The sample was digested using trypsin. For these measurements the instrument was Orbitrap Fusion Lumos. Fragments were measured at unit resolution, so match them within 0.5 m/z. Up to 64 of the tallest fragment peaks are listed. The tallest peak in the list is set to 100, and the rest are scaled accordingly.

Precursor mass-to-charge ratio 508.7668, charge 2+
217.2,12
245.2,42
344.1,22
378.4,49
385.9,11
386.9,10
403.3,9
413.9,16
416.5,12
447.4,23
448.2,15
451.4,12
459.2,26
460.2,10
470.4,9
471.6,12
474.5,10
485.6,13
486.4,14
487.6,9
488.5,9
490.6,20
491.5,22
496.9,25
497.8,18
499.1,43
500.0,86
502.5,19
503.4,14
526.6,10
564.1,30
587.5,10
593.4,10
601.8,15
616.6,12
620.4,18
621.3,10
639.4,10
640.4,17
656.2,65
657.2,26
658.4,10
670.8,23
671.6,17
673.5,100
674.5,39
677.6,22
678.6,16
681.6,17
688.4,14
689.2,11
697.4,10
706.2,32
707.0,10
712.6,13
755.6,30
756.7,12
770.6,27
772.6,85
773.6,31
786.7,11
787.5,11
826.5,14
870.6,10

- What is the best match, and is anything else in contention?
  #1 DEVGLQLDK [99%]

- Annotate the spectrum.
  y6 673.5 | precursor-H2O²⁺ 500.0 | y7 772.6 | b2 245.2 | y6 M+1 674.5 | y7 M+1 773.6 | b7 755.6 | b3 344.1 | a2 217.2 | y5 616.6 | b7 M+1 756.7 | b8 870.6

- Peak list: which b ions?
  b2, b3, b7 and b8.